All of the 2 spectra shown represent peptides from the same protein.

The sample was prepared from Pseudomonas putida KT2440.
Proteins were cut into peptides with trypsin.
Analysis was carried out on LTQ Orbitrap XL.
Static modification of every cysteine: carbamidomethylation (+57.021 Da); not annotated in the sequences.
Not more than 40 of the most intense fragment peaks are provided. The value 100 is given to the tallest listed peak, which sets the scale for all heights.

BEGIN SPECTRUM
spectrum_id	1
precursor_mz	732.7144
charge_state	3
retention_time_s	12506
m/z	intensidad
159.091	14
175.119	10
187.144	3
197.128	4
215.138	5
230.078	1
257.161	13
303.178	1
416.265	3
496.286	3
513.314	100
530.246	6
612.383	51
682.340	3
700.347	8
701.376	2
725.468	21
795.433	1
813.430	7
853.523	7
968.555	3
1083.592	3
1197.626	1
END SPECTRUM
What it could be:
  ITAEDLGLWNDDQIVPLQR: near certain
Ions assigned:
159.091,Imm-W
175.119,y1
187.144,a2
197.128,b2-H2O
215.138,b2
230.078,int(ND)
257.161,y4++
303.178,y2
416.265,y3
496.286,y4-NH3
513.314,y4
530.246,b5
612.383,y5
682.340,b7-H2O
700.347,b7
725.468,y6
795.433,b8-H2O
813.430,b8
853.523,y7
968.555,y8
1083.592,y9
1197.626,y10

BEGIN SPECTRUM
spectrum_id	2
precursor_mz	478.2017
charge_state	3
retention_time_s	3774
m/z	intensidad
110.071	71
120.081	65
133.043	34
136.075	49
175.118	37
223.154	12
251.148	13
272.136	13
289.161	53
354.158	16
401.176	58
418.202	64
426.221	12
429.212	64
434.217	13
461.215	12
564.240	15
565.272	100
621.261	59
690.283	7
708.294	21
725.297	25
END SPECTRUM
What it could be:
  RDEYGSCFENR: near certain
Ions assigned:
120.081,Imm-F
133.043,Imm-C(cam)
136.075,Imm-Y
175.118,y1
272.136,b2
289.161,y2
401.176,b3
418.202,y3
564.240,b4
565.272,y4
621.261,b5
690.283,b6-H2O
708.294,b6
725.297,y5

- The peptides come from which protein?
  Xenobiotic reductase (PP_1478, Q88MU0).

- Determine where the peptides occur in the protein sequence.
  ITAEDLGLWNDDQIVPLQR (66-84), RDEYGSCFENR (196-206).

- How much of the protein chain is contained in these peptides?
  Coverage by residue: 30 of 368 (8%).